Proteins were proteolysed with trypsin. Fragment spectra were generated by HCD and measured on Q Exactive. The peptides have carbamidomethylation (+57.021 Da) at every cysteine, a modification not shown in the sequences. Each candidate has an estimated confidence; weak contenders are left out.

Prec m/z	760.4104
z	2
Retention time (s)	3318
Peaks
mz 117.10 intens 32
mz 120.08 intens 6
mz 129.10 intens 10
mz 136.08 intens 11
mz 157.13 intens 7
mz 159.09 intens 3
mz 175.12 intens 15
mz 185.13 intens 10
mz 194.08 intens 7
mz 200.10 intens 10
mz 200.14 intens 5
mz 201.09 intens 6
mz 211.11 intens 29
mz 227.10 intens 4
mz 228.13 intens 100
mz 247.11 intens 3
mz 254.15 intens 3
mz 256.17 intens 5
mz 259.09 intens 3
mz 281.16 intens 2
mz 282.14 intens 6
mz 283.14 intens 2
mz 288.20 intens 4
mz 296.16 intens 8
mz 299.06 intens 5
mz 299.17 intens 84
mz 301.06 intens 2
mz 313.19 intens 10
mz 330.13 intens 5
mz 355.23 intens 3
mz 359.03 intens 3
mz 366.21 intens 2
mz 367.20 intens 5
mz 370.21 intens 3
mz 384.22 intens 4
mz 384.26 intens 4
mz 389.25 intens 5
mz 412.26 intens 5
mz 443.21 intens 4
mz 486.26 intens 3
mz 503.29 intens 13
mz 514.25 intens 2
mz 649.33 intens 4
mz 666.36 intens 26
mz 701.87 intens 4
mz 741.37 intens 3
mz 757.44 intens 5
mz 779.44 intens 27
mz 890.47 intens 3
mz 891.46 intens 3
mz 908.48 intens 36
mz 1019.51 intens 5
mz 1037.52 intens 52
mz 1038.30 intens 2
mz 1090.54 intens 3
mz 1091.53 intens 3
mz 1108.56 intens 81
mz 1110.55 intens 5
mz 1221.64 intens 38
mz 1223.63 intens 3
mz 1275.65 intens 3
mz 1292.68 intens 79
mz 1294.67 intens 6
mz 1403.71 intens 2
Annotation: 175.12: y1, 288.20: y2, 389.25: y3, 503.29: y4, 666.36: y5, 779.44: y6, 908.48: y7, 1037.52: y8, 1108.56: y9, 1221.64: y10, 1292.68: y11, 228.13: b2, 299.17: b3, 412.26: b4, 741.37: b7, 486.26: y4-NH3, 649.33: y5-NH3, 890.47: y7-H2O, 891.46: y7-NH3, 1019.51: y8-H2O, 1090.54: y9-H2O, 1091.53: y9-NH3, 1275.65: y11-NH3, 1403.71: y12-NH3, 701.87: y12-H2O++, 211.11: b2-NH3, 281.16: b3-H2O, 282.14: b3-NH3, 200.14: a2, 384.26: a4, 157.13: internal AL-CO, 185.13: internal AL, 200.10: internal QA, 201.09: internal AE, 256.17: internal ALA, 259.09: internal EE, 313.19: internal QAL, 330.13: internal AEE, 384.22: internal QALA, 443.21: internal LAEE, 136.08: Y immonium
Potential peptides:
1) VQALAEELYNTLR	0.99
Modifications: none
Backbone bonds with an ion: 11 of 12
Precursor neutral mass: 1518.806 Da
Order not fixed by the main ion series: V1-Q2